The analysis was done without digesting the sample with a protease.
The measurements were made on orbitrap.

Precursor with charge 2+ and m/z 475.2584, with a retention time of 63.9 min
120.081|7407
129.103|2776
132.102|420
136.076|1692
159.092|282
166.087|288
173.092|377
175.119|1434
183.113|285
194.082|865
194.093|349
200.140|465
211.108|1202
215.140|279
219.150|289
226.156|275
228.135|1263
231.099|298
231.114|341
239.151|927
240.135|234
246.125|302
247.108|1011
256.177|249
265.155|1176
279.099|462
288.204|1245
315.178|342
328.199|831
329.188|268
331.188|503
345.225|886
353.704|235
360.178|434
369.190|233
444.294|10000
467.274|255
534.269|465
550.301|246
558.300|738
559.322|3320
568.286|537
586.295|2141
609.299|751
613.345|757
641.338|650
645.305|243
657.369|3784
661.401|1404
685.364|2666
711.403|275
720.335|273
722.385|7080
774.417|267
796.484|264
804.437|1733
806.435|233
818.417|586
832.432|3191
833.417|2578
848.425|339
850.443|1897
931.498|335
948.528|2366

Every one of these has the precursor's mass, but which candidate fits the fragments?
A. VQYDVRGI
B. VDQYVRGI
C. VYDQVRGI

A. Matched fragment ions of the b and y series: 8 for A, 5 for B and 5 for C.

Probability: 0.99
Peak labels: 132.102 [y1+] | 136.076 [Imm-Y] | 200.140 [a2+] | 211.108 [b2-NH3+] | 228.135 [b2+] | 256.177 [int VR] | 279.099 [int YD] | 328.199 [y3-NH3+] | 345.225 [y3+] | 444.294 [y4+] | 534.269 [int YDVR] | 559.322 [y5+] | 722.385 [y6+] | 818.417 [b7+] | 832.432 [y7-H2O+] | 833.417 [y7-NH3+] | 850.443 [y7+]